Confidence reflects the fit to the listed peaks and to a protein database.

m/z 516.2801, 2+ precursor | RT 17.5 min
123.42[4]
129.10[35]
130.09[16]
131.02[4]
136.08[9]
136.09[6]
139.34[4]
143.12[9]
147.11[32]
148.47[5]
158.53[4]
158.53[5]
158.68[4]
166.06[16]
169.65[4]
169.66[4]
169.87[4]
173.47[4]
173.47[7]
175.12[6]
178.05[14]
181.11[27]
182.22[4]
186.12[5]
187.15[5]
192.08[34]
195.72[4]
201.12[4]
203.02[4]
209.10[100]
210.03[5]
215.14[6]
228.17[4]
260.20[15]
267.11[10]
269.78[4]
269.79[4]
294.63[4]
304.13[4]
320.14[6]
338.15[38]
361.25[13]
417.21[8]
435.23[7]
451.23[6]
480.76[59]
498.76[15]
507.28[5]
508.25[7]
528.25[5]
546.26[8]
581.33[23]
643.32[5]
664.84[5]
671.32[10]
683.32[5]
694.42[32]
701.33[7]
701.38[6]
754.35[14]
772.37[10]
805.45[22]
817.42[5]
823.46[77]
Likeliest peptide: AHELGYTLK - confident, 99%
Theoretical neutral mass: 1030.5447 Da; Precursor mass error: +0.9 ppm; Explained intensity: 70%; Backbone bonds with an ion: 8 of 8; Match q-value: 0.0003; Source protein: Homoserine dehydrogenase (hom, Q1Q4Z4); Protein's organism: Kuenenia stuttgartiensis; Precursor neutral mass: 1030.546 Da; Cleavage: one end was not made by the enzyme; Residues whose order the peaks leave open: none
Annotation: 129.10 y1-H2O, 130.09 y1-NH3, 136.08 imm. Y, 147.11 y1, 181.11 a2, 187.15 internal-TL-CO, 209.10 b2, 215.14 internal-TL, 260.20 y2, 267.11 internal-HE, 320.14 b3-H2O, 338.15 b3, 361.25 y3, 435.23 internal-LGYT, 451.23 b4, 480.76 y8(2+), 507.28 prec-H2O(2+), 508.25 b5, 581.33 y5, 643.32 a6, 671.32 b6, 694.42 y6, 754.35 b7-H2O, 772.37 b7, 805.45 y7-H2O, 823.46 y7

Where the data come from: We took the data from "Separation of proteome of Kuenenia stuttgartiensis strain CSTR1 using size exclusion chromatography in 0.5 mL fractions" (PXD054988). Species: Candidatus Kuenenia stuttgartensis. Recorded for this sample: run type: fraction series; strain: CSTR1; material: cell extract; extract: size exclusion fraction F18 (0.5 mL); fraction: F18. The peptides come from proteins digested with trypsin. The spectra come from Orbitrap Fusion, and fragmentation was by HCD.